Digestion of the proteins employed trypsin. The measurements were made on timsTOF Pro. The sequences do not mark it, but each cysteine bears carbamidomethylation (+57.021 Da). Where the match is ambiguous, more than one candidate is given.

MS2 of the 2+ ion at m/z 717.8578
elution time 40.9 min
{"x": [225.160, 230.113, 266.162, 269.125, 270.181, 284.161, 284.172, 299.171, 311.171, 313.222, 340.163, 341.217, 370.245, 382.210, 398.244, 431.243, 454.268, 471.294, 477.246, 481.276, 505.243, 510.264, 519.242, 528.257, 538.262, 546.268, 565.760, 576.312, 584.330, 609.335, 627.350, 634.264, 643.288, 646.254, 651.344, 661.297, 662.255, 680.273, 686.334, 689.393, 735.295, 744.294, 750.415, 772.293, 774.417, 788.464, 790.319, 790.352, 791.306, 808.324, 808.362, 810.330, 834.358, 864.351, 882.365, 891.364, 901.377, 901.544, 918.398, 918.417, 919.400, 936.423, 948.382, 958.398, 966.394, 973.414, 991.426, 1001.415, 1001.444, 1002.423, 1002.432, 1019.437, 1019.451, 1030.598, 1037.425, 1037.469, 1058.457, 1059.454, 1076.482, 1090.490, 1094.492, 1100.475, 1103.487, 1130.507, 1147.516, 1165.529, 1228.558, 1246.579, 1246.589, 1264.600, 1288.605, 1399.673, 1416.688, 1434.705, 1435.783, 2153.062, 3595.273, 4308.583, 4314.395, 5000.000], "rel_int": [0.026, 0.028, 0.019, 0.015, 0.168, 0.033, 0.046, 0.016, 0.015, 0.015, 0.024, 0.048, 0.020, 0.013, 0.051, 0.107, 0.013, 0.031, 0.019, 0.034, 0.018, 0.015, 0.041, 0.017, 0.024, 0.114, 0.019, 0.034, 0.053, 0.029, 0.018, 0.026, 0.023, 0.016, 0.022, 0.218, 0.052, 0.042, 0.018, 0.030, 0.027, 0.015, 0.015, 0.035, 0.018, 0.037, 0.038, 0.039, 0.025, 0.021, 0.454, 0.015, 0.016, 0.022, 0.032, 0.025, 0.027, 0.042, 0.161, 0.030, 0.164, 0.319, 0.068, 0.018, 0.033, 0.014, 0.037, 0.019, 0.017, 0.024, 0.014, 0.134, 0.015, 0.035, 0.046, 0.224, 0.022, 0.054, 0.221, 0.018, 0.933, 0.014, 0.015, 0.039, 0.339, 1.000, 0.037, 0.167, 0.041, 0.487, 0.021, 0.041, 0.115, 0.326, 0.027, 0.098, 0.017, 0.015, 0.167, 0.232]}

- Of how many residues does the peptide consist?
  13 amino acid residues.

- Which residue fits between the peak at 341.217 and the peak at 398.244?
  The peaks are 57.027 apart, matching glycine (G) with residue mass 57.021.

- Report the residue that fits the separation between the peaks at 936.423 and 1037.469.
  Gap 101.046: threonine (T), residue mass 101.048.

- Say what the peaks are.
  internal-TQ: 230.113
y2-H2O: 266.162
b3: 270.181
y2: 284.172
a4: 313.222
b4: 341.217
a5: 370.245
b5: 398.244
y3: 431.243
b6-H2O: 481.276
y8++: 519.242
y4-H2O: 528.257
y4: 546.268
b7-H2O: 609.335
b7: 627.350
y5-H2O: 643.288
y5: 661.297
b8: 774.417
y6-H2O: 790.352
y6: 808.362
y7-H2O: 918.417
y7-NH3: 919.400
y7: 936.423
y8-H2O: 1019.451
y8: 1037.469
y9-H2O: 1076.482
y9: 1094.492
y10-H2O: 1147.516
y10: 1165.529
y11-H2O: 1246.589
y11: 1264.600
b12: 1288.605
parent: 1434.705

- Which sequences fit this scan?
  GIVAGTQFDDFHK (secure, 99%)

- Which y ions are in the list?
  y2, y3, y4, y5, y6, y7, y8, y9, y10 and y11.

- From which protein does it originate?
  Major vault protein (EDS130_LOCUS38763, A0A815NM19, Adineta ricciae), residues 604 to 616; the same sequence is also encoded elsewhere (other genes: 1).

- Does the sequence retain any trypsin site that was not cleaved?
  Missed sites: 0.